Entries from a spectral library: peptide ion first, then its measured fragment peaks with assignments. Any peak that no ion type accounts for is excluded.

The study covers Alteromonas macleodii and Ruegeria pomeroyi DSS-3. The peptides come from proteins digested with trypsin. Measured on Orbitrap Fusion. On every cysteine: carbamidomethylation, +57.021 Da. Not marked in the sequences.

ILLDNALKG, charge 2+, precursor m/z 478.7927
199.18 = 1000 <a2>
204.13 = 281 <y2>
227.18 = 338 <b2>
299.17 = 101 <int NAL>
301.11 = 337 <int DNA>
317.22 = 119 <y3>
343.16 = 171 <int LDN>
414.20 = 509 <int LDNA>
502.30 = 131 <y5>
617.32 = 166 <y6>
730.41 = 484 <y7>
843.49 = 187 <y8>
Confidence: 0.99